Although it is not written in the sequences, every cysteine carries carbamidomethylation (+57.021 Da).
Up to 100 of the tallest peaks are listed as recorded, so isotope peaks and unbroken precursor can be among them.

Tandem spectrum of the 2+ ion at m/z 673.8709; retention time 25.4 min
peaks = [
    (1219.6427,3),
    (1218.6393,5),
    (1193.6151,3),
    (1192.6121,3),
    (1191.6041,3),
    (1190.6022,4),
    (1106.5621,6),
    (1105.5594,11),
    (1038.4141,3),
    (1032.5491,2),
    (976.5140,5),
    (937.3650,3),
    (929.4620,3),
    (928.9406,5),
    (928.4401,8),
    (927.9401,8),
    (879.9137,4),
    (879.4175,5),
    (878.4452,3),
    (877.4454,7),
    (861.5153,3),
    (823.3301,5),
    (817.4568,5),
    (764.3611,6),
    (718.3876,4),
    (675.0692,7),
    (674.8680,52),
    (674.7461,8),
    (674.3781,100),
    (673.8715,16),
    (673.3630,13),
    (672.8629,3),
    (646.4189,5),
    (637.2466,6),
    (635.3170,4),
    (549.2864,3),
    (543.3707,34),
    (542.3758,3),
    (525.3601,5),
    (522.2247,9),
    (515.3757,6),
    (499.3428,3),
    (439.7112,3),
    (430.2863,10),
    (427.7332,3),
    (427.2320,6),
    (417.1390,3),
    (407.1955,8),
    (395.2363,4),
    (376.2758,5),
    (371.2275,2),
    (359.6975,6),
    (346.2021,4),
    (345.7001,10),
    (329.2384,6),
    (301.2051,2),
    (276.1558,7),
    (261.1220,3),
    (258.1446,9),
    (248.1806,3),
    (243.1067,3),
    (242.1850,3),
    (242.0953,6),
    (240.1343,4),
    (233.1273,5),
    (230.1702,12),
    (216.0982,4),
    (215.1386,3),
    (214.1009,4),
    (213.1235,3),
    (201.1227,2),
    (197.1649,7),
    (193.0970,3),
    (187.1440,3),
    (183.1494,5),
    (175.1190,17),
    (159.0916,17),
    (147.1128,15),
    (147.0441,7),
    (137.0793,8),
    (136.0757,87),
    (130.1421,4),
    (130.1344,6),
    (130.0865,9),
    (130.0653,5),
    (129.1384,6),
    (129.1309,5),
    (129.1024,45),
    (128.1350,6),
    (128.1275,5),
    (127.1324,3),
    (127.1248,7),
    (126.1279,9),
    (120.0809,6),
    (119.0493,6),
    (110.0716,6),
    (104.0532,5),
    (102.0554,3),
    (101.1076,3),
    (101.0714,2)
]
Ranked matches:
1) KIEVIEIMTDR, probability 90%
Modifications: none; Monoisotopic mass: 1345.7275 Da; Bonds covered: 7 of 10
Peak assignments: 101.1076 a1+ | 102.0554 E immonium | 104.0532 M immonium | 175.1190 y1+ | 242.1850 b2+ | 371.2275 b3+ | 635.3170 y5+ | 673.8715 parent++ | 764.3611 y6+ | 877.4454 y7+ | 878.4452 y7+ isotope | 976.5140 y8+ | 1105.5594 y9+ | 1106.5621 y9+ isotope | 1218.6393 y10+ | 1219.6427 y10+ isotope

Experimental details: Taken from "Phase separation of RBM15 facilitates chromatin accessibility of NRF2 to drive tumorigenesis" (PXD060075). The sample was prepared from Homo sapiens. Sample details: extract: immunoprecipitate, in-gel digest. The protease used was trypsin. Measured on Q Exactive (HCD).